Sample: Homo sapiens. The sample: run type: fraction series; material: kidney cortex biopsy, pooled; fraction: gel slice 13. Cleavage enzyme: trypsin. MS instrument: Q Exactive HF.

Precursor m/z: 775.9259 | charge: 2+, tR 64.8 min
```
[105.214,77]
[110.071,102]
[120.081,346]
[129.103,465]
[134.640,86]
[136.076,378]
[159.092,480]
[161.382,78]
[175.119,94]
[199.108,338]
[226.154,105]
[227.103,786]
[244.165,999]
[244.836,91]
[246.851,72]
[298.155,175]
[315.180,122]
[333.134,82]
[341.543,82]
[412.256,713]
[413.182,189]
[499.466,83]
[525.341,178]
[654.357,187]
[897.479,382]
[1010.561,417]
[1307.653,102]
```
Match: [Delta:H(2)C(2)]-EAWKIWADIPAPK
Match probability: 0.90
Calculated mass: 1549.8293 Da
Intensity explained: 76%
Protein: Alpha-aminoadipic semialdehyde dehydrogenase (ALDH7A1, P49419)
Residues: 97-109
Species: Homo sapiens
Observed mass: 1549.837 Da
Matched peaks:
y1-H2O	129.103
immonium W	159.092
a2	199.108
y2-H2O	226.154
b2	227.103
y2	244.165
internal-WK	315.180
y4	412.256
b3	413.182
y5	525.341
b5	654.357
y8	897.479
y9	1010.561
b11	1307.653